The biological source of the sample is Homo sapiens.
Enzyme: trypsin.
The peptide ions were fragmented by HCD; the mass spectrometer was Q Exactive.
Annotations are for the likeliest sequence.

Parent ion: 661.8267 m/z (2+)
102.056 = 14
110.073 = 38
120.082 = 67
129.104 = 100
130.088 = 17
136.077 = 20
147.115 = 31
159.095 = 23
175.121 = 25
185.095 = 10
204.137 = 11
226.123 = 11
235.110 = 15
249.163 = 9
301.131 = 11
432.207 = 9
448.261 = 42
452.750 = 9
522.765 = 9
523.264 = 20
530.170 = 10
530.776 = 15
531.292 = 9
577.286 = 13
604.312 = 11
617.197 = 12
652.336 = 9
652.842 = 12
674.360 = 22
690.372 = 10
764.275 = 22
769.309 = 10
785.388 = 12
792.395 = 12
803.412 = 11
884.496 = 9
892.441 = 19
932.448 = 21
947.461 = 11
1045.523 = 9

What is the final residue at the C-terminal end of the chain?
Lysine, K.

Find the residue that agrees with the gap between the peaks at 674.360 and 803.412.
With a residue mass of 129.043, glutamate (E) matches the gap of 129.052.

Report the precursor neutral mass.
1321.639 Da, the result of (m/z minus 1.00728) times 2.

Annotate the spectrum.
y1 +K (147.115), y4 +PGF (448.261), y6 +PE (674.360), y7 +E (803.412), y8 +E (932.448), y9++ +K (530.776), y10++ +F (604.312), y1-H2O (129.104), y1-NH3 (130.088), y7-H2O (785.388), a2 (235.110), E immonium (102.056), F immonium (120.082)

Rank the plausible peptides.
DFKEEPEPGFK
Confidence in the match: very high, 99%

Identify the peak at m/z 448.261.
Ion: y4. m/z: 448.261. Corresponds to the last 4 residues (PGFK), charge 1+.